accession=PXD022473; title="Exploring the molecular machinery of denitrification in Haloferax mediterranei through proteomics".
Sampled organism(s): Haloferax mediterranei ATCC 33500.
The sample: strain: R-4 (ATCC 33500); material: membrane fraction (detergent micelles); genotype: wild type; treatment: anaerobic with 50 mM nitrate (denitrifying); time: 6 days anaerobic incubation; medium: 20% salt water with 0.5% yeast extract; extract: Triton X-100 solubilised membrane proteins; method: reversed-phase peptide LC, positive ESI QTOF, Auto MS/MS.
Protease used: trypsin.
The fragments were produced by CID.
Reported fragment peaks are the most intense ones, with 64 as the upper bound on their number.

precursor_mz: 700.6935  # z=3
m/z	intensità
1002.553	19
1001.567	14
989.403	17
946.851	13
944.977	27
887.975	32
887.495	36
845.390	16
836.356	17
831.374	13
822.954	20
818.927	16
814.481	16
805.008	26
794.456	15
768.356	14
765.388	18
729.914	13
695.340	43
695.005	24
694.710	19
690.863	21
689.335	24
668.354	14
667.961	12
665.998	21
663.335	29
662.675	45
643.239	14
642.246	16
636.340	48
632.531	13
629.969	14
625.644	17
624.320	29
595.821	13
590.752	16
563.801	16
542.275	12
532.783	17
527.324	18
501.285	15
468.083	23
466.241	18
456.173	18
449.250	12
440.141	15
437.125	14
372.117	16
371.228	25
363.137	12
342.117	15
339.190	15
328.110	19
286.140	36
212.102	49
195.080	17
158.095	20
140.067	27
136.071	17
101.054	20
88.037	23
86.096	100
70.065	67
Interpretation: NPDEGELRPTLIEAVQYR
Estimated confidence: strong
Runners-up: none
Mods: none
Elemental formula: C91H146N26O31
Calculated monoisotopic mass: 2099.0647 Da
Precursor mass error: -2.9 ppm
Share of listed intensity explained: 35%
Cleavages seen: 8 of 17
Measured neutral mass: 2099.059 Da
Order taken from the database: N1-P2, L7-I12, A14-V15, Q16-R18
Matched peaks: imm(P) at 70.065, imm(L/I) at 86.096, y1-NH3+ at 158.095, b2-NH3+ at 195.080, b2+ at 212.102, b4+ at 456.173, y3+ at 466.241, y5+ at 636.340, b6+ at 642.246, b12++ at 668.354, y12++ at 729.914, y6+ at 765.388, y13++ at 794.456, y14++ at 822.954, y15++ at 887.495, y16++ at 944.977